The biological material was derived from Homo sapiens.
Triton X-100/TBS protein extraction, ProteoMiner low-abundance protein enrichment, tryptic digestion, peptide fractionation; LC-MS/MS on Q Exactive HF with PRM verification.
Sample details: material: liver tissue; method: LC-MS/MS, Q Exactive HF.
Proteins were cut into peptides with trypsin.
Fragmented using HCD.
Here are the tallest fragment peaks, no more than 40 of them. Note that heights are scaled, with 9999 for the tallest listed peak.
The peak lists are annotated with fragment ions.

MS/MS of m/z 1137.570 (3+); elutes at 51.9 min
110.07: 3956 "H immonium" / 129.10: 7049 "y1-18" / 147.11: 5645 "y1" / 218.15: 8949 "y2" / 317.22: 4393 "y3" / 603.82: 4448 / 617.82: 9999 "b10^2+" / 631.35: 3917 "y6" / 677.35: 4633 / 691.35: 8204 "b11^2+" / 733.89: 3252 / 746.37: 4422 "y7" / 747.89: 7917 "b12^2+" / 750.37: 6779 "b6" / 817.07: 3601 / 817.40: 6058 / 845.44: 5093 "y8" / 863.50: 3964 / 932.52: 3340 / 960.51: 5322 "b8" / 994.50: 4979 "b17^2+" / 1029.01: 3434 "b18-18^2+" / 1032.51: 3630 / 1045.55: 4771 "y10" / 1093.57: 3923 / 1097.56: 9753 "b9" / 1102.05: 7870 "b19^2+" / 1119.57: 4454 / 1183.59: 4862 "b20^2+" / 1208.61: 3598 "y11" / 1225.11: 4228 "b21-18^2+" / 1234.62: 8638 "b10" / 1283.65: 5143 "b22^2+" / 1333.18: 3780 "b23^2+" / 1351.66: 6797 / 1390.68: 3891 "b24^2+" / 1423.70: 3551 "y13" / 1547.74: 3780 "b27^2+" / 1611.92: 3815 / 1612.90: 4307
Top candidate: FTC(cam)RGKPIHHFLGTSTFSQYTVVDENAVAK
Assignment confidence: 99%
Theoretical neutral mass: 3409.6877 Da
Matched intensity: 73%
Cleavages seen: 15 of 29
Protein match: All-trans-retinol dehydrogenase [NAD(+)] ADH1B (ADH1B, P00325)
Protein positions: 131-160
Species: Homo sapiens
Precursor neutral mass: 3409.688 Da
Order taken from the database: F1-K6, P7-I8, G13-F17, S18-Q19, T21-V22, E25-A27